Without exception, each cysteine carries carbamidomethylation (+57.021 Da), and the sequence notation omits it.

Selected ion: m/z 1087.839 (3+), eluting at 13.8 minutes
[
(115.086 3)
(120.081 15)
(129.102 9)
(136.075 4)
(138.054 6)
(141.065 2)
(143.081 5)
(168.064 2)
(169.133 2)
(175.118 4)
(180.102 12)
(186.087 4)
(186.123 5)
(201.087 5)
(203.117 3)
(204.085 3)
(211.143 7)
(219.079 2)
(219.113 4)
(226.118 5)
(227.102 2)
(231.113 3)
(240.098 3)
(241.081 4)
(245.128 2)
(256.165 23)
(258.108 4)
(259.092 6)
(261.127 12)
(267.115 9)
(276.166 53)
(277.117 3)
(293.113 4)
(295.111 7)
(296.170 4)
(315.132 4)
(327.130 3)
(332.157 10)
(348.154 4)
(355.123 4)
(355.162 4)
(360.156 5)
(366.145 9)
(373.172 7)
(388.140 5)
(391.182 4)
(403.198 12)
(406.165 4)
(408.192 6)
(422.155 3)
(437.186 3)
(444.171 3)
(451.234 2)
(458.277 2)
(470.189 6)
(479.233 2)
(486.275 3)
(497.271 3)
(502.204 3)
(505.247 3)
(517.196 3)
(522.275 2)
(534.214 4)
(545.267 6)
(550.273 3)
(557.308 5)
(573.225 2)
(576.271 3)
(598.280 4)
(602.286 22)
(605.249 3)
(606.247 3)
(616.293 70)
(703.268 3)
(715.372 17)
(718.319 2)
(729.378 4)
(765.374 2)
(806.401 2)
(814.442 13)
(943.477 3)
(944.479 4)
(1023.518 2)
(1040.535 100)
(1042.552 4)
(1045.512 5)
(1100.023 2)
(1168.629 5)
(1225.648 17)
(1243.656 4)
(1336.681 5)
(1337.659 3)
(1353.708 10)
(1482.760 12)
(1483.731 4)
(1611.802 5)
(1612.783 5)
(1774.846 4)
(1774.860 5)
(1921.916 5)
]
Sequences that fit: {"AALM(ox)FANAEEEFFYEEQGKPEVLGGPDTR": "high, 99%"}
Explained intensity: 62%
Bond coverage: 19 of 28
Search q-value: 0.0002
Annotation: 175.118 (y1), 276.166 (y2), 545.267 (y5), 602.286 (y6), 715.372 (y7), 814.442 (y8), 943.477 (y9), 1040.535 (y10), 1168.629 (y11), 1225.648 (y12), 1353.708 (y13), 1482.760 (y14), 1611.802 (y15), 1774.860 (y16), 1921.916 (y17), 143.081 (b2), 256.165 (b3), 403.198 (b4), 550.273 (b5), 1023.518 (y10-NH3), 1336.681 (y13-NH3), 557.308 (b6-CH4SO), 718.319 (b7-NH3), 115.086 (a2), 522.275 (a5), 186.087 (AN internal), 186.123 (GK internal), 201.087 (AE internal), 219.113 (FA internal), 227.102 (PE internal), 240.098 (EQ-H2O internal), 241.081 (EE-H2O internal), 258.108 (EQ internal), 259.092 (EE internal), 261.127 (LM(ox) internal), 267.115 (M(ox)F-CO internal), 277.117 (EF internal), 293.113 (YE internal), 295.111 (M(ox)F internal), 327.130 (GGPD internal), 366.145 (M(ox)FA internal), 408.192 (LM(ox)F internal), 422.155 (YEE internal), 444.171 (NAEE internal), 479.233 (ALM(ox)F internal), 120.081 (immonium F), 136.075 (immonium Y)

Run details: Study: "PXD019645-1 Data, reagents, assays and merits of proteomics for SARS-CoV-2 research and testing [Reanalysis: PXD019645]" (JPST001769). Peptides were produced with trypsin as the protease. Instrument for these spectra: Orbitrap Fusion Lumos.